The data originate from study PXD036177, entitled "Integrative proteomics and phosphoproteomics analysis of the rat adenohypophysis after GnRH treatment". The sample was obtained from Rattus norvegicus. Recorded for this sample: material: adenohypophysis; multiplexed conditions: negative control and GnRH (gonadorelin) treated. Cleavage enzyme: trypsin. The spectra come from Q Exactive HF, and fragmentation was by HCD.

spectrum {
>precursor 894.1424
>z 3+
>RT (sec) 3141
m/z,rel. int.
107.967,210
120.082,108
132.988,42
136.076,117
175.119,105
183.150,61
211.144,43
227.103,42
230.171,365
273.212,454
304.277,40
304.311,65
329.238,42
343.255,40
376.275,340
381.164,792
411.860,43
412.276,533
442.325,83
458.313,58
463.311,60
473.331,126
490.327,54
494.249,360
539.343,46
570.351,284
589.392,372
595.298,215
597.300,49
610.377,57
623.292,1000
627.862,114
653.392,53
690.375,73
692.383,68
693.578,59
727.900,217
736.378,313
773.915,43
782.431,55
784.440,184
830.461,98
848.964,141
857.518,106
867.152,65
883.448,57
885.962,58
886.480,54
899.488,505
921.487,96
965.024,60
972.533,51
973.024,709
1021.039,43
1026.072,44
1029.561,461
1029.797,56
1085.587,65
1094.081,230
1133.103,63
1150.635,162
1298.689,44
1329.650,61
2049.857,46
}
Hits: {"(+229.16)-C(+47.98)LELFTELAEDK(+229.16)ENYK(+229.16)": "90%"}
Elemental formula: C110[13C]12H193N22[15N]3O39S | Monoisotopic mass: 2679.3922 Da | Mass error: +4.9 ppm | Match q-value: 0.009 | Neutral mass: 2679.405 Da
Annotation: 376.28 [y1]; 539.34 [y2]; 653.39 [y3]; 782.43 [y4]; 570.35 [y5 2+]; 627.86 [y6 2+]; 692.38 [y7 2+]; 727.90 [y8 2+]; 784.44 [y9 2+]; 848.96 [y10 2+]; 899.49 [y11 2+]; 973.02 [y12 2+]; 1029.56 [y13 2+]; 1094.08 [y14 2+]; 1150.64 [y15 2+]; 381.16 [b1]; 494.25 [b2]; 623.29 [b3]; 736.38 [b4]; 883.45 [b5]; 1021.04 [y13-NH3 2+]; 1085.59 [y14-NH3 2+]; 595.30 [a3]; 120.08 [F immonium]; 136.08 [Y immonium]; 230.17 [whole tag]